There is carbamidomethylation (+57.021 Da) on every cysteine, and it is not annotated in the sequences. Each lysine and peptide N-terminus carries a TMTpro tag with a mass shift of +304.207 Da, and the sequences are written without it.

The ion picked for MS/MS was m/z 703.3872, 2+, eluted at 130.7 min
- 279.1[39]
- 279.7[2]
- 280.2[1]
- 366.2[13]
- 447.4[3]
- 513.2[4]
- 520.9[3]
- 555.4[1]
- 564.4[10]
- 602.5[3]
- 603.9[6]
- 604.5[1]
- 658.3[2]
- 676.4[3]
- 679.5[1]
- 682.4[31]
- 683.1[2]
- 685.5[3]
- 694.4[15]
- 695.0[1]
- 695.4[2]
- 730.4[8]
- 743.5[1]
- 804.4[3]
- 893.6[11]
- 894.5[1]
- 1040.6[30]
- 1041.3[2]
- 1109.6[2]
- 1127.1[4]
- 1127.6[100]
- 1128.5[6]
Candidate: ALIQYFSPY (confident, 99%)
Modified residues: only the fixed ones
Theoretical neutral mass: 1404.7614 Da
Precursor error: -1.1 ppm
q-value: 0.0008
Protein: COP9 signalosome complex subunit 1 (Gps1, Q99LD4)
Taxon: Mus musculus
Precursor neutral mass: 1404.760 Da
Peptide ends: one end was not made by the enzyme
Order not fixed by the main ion series: A1-I3, P8-Y9
Explained peaks:
- y2, 279.1
- y3, 366.2
- y4, 513.2
- b3, 602.5
- y5-H2O, 658.3
- y5, 676.4
- precursor-H2O++, 694.4
- b4, 730.4
- y6, 804.4
- b5, 893.6
- b5 iso1, 894.5
- b6, 1040.6
- b7-H2O, 1109.6
- b7, 1127.6
- b7 iso1, 1128.5

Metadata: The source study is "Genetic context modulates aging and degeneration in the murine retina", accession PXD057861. The sample analysed here came from Mus musculus. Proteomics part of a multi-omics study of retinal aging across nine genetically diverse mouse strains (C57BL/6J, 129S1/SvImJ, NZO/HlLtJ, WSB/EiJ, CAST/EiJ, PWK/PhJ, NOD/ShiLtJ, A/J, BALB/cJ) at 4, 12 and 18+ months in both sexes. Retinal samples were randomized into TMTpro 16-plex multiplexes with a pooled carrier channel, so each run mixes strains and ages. Sample details: material: retina; mixed conditions: nine mouse strains at 4, 12 and 18 months, both sexes, plus pooled carrier channel. Cleaved with trypsin. Instrument: Orbitrap Eclipse; fragmentation: CID. Fragment tolerance: 0.5 m/z.